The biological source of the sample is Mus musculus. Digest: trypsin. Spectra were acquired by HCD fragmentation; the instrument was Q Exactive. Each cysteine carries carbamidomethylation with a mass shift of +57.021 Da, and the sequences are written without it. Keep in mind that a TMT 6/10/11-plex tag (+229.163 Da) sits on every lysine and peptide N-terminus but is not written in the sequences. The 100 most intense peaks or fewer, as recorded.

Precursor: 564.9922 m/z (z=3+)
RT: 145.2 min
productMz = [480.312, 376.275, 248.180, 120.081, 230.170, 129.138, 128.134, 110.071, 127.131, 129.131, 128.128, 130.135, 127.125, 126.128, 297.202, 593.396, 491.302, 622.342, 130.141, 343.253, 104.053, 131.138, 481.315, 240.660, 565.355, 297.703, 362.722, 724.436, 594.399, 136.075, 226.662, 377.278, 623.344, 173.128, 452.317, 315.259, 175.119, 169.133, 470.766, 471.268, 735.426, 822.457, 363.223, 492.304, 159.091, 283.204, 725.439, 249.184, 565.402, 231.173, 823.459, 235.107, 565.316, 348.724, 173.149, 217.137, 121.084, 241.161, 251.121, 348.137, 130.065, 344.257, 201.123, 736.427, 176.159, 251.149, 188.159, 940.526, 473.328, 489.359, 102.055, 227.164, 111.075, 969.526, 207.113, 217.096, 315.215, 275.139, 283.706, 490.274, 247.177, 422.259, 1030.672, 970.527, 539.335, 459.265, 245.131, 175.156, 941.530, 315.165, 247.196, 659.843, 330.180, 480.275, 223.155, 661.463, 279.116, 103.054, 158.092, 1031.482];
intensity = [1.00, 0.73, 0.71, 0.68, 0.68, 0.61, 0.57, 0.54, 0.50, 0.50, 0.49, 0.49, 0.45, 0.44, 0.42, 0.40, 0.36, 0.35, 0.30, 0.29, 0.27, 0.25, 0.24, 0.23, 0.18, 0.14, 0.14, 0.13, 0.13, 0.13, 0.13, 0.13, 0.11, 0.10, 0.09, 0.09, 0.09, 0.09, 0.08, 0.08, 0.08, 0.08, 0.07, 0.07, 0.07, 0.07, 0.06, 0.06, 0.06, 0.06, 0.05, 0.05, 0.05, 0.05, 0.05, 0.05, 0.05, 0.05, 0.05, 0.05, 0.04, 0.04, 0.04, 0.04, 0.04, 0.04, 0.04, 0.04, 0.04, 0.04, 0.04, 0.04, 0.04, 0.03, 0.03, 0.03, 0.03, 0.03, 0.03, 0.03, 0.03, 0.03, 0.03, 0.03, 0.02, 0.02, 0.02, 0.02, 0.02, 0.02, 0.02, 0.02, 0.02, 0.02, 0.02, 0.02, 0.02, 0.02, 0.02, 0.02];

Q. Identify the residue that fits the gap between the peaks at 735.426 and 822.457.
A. Delta = 87.031; match: serine (S) (residue mass 87.032).

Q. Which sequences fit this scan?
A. LHLMFSLMDK (confident)

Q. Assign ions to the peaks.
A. 104.053 -> imm(M) | 110.071 -> imm(H) | 111.075 -> imm(H) M+1 | 120.081 -> imm(F) | 121.084 -> imm(F) M+1 | 126.128 -> reporter | 127.125 -> reporter | 127.131 -> reporter | 128.128 -> reporter | 128.134 -> reporter | 129.131 -> reporter | 129.138 -> reporter | 130.135 -> reporter | 130.141 -> reporter | 131.138 -> reporter | 173.128 -> int SL-CO | 201.123 -> int SL | 207.113 -> int FS-CO | 217.096 -> int FS-H2O | 217.137 -> int LM-CO | 223.155 -> int HL-CO | 230.170 -> cleaved tag | 231.173 -> cleaved tag M+1 | 235.107 -> int FS | 240.660 -> b2++ | 241.161 -> b2++ M+1 | 245.131 -> int LM | 251.121 -> int MF-CO | 251.149 -> int HL | 279.116 -> int MF | 297.202 -> b3++ | 297.703 -> b3++ M+1 | 315.259 -> a1 | 343.253 -> b1 | 344.257 -> b1 M+1 | 362.722 -> b4++ | 363.223 -> b4++ M+1 | 376.275 -> y1 | 377.278 -> y1 M+1 | 452.317 -> a2 | 470.766 -> b6-H2O++ | 471.268 -> b6-H2O++ M+1 | 480.312 -> b2 | 481.315 -> b2 M+1 | 491.302 -> y2 | 492.304 -> y2 M+1 | 593.396 -> b3 | 594.399 -> b3 M+1 | 622.342 -> y3 | 623.344 -> y3 M+1 | 724.436 -> b4 | 725.439 -> b4 M+1 | 735.426 -> y4 | 736.427 -> y4 M+1 | 822.457 -> y5 | 823.459 -> y5 M+1 | 940.526 -> b6-H2O | 941.530 -> b6-H2O M+1 | 969.526 -> y6 | 970.527 -> y6 M+1

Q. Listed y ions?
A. y1, y2, y3, y4, y5 and y6.

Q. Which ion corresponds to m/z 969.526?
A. At m/z 969.526 the ion is y6, which denotes the last 6 residues (FSLMDK), charge 1+.